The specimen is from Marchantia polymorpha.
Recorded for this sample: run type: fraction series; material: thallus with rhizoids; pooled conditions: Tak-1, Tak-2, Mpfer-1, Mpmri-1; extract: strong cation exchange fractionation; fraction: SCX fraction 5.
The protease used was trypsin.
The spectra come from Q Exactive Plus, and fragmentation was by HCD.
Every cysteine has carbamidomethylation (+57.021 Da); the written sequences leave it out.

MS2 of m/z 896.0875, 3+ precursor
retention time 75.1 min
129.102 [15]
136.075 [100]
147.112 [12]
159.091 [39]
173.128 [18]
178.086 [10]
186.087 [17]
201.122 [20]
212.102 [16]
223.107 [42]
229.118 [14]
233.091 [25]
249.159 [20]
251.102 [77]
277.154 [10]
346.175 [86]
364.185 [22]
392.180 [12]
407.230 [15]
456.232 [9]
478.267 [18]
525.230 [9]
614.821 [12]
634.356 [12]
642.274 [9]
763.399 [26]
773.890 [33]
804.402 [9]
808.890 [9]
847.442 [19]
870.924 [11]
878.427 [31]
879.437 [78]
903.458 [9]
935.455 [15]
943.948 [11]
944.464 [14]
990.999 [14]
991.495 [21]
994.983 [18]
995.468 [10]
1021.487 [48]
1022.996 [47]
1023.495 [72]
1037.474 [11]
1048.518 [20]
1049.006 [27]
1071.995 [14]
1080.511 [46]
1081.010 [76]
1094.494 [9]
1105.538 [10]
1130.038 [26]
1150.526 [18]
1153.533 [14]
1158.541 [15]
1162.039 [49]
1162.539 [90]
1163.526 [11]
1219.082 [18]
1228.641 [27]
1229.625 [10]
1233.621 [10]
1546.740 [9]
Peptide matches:
#1 YSIYDGTEPNPTDKQVDEGVAM[Oxidation]LK, 0.99
Mods: oxidation on M22
Molecular formula: C116H180N28O43S
Monoisotopic mass: 2685.2480 Da
Precursor mass error: -2.7 ppm
Explained intensity: 74%
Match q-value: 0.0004
Protein's organism: Marchantia polymorpha
Precursor neutral mass: 2685.241 Da
Fragment ions: 147.112 -> y1, 407.230 -> y3, 478.267 -> y4, 634.356 -> y6, 763.399 -> y7, 878.427 -> y8, 773.890 -> y14(2+), 879.437 -> y16(2+), 943.948 -> y17(2+), 1022.996 -> y19(2+), 1080.511 -> y20(2+), 1162.039 -> y21(2+), 251.102 -> b2, 364.185 -> b3, 642.274 -> b5, 129.102 -> y1-H2O, 847.442 -> y16-CH4SO(2+), 870.924 -> y16-NH3(2+), 990.999 -> y19-CH4SO(2+), 1071.995 -> y20-NH3(2+), 1130.038 -> y21-CH4SO(2+), 1153.533 -> y21-NH3(2+), 233.091 -> b2-H2O, 346.175 -> b3-H2O, 223.107 -> a2, 173.128 -> internal SI-CO, 201.122 -> internal SI, 212.102 -> internal PN, 249.159 -> internal IY-CO, 277.154 -> internal IY, 392.180 -> internal IYD, 525.230 -> internal PNPTD, 136.075 -> Y immonium, 991.495 -> y19-CH4SO(2+)+i, 1023.495 -> y19(2+)+i, 1081.010 -> y20(2+)+i, 1162.539 -> y21(2+)+i